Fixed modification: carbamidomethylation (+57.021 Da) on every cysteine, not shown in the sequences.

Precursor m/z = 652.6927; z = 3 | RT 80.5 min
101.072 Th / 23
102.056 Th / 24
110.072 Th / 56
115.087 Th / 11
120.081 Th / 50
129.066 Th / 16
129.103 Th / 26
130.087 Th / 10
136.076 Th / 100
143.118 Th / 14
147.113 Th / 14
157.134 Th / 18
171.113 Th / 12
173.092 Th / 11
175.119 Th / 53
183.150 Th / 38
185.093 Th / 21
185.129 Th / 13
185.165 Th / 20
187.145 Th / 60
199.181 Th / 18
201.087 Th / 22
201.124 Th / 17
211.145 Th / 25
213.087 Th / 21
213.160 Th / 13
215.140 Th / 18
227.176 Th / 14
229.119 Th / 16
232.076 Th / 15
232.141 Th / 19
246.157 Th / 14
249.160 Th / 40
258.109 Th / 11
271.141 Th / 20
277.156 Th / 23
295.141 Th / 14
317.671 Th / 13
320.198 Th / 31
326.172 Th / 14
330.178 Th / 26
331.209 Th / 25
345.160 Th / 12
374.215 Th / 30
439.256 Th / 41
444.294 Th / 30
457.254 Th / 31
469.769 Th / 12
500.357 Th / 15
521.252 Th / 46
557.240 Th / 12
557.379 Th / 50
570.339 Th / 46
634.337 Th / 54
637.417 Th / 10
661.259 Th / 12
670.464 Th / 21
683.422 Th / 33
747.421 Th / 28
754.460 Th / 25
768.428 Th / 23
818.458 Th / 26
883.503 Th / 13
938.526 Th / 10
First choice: DPICAITASDK(+114.04)ILIVGR [almost certain]
Formula: C84H146N24O27S
Explained intensity: 17%
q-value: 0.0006
Species: Homo sapiens
Order not shown by the fragments: D1-P2, C4-A5, I6-K11
Fragment matches: 175.119: y1, 185.093: a2, 213.087: b2, 232.141: y2, 326.172: b3, 331.209: y3, 444.294: y4, 557.240: b5, 557.379: y5, 670.464: y6

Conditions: Organism: Homo sapiens. Sample conditions: strain: U2OS; material: cells; treatment: MG132 (proteasome inhibitor); dose: 10 µM; time: 4 h; medium: DMEM with 10% fetal bovine serum; extract: diGly (K-ε-GG) antibody enrichment; fraction: pool P2. Digestion enzyme: trypsin. Mass spectrometer Q Exactive, fragmentation HCD.